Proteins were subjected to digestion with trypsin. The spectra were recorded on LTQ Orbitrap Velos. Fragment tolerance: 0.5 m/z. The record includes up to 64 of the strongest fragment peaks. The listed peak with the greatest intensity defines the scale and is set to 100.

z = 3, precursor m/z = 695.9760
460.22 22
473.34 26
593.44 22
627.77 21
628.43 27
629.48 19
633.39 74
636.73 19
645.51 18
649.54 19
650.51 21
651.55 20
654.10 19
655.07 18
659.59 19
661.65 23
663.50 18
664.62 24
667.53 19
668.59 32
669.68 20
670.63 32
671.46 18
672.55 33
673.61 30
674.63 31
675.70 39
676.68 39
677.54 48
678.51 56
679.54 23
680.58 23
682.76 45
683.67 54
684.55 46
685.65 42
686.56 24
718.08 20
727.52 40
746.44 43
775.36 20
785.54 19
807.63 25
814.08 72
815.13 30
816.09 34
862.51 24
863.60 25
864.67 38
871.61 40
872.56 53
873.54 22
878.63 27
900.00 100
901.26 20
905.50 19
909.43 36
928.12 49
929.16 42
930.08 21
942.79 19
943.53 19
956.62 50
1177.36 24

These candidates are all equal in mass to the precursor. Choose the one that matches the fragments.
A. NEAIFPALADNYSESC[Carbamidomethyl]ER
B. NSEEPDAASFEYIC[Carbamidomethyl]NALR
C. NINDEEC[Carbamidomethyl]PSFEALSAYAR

Answer: B
The counts of b and y ions that match are 3 for A, 13 for B and 5 for C.

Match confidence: 0.99
Ion assignments: 460.22 (b4) | 473.34 (y4) | 593.44 (y9^2) | 633.39 (y5) | 636.73 (y10^2) | 670.63 (b12^2) | 672.55 (y11^2) | 727.52 (b13^2) | 746.44 (y6) | 807.63 (b14^2) | 814.08 (y14^2) | 864.67 (b15^2) | 878.63 (y15^2) | 900.00 (b16^2) | 901.26 (b9) | 909.43 (y7) | 956.62 (b17^2) | 1177.36 (b11)